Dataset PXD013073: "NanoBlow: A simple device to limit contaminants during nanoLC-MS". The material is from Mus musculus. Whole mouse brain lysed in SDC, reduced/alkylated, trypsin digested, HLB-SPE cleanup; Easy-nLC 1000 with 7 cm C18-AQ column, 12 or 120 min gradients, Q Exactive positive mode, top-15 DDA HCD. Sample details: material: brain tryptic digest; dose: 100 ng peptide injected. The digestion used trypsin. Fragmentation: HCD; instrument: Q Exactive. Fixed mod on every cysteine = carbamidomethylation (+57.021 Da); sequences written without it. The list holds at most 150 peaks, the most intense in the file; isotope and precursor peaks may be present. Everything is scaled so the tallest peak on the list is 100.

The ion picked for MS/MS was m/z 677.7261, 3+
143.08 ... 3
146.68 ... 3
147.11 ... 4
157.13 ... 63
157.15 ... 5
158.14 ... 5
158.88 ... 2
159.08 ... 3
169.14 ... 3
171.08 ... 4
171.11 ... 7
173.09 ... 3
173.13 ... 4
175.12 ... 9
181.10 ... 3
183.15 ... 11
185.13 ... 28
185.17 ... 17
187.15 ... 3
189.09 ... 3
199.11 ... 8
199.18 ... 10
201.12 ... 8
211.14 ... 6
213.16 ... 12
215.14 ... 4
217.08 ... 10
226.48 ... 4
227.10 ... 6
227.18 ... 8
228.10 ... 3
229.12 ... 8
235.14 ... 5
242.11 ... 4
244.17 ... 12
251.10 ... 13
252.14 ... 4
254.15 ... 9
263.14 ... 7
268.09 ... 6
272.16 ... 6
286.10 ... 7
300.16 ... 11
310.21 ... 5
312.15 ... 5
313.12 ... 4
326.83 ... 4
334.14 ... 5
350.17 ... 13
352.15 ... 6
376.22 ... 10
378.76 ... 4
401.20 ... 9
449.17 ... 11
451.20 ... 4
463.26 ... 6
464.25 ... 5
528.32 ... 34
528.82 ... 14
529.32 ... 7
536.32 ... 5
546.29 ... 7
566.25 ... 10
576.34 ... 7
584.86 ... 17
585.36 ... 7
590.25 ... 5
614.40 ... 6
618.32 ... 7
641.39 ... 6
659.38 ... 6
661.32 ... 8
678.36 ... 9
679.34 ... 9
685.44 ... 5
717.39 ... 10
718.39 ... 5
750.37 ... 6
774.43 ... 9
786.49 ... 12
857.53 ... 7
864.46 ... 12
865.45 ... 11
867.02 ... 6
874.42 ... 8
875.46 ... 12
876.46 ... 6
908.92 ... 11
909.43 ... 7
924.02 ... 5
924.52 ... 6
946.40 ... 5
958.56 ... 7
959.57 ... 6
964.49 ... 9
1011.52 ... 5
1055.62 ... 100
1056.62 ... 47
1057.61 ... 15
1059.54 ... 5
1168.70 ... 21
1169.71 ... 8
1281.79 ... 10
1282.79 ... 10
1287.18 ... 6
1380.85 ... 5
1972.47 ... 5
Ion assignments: 147.11 [y1 +K], 244.17 [y2 +P], 614.40 [y5 +TLR], 685.44 [y6 +A], 786.49 [y7 +T], 857.53 [y8 +A], 958.56 [y9 +T], 1055.62 [y10 +P], 528.32 [y10(2+)], 1168.70 [y11 +L], 584.86 [y11(2+)], 1281.79 [y12 +I], 641.39 [y12(2+)], 1380.85 [y13 +V], 924.02 [y17(2+)], 185.13 [b2 +AL], 300.16 [b3 +D], 401.20 [b4 +T], 750.37 [b7 +SYV], 576.34 [y11-NH3(2+)], 157.13 [a2], 272.16 [a3], 171.08 [int. TS-H2O], 171.11 [int. PT-CO], 173.09 [int. TA], 181.10 [int. PT-H2O], 183.15 [int. LP-CO], 185.17 [int. VI-CO], 187.15 [int. TL-CO], 189.09 [int. TS], 199.11 [int. PT], 199.18 [int. IL-CO], 201.12 [int. LD-CO], 211.14 [int. LP], 213.16 [int. VI], 215.14 [int. TL], 217.08 [int. DT], 227.18 [int. IL], 229.12 [int. LD], 235.14 [int. YV-CO], 251.10 [int. SY], 263.14 [int. YV], 334.14 [int. TSY-H2O], 350.17 [int. SYV], 352.15 [int. TSY], 376.22 [int. YVI], 463.26 [int. SYVI], 158.14 [a2+i], 528.82 [y10(2+)+i], 529.32 [y10(2+)+2i], 585.36 [y11(2+)+i], 924.52 [y17(2+)+i], 959.57 [y9+i], 1056.62 [y10+i], 1169.71 [y11+i], 1282.79 [y12+i]
Peptide: ALDTSYVILPTATATLRPK
How sure: near certain, 99%
Formula: C92H155N23O28
Theoretical neutral mass: 2030.1412 Da
Error: +7.5 ppm
Intensity explained: 68%
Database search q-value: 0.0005
Neutral mass: 2030.156 Da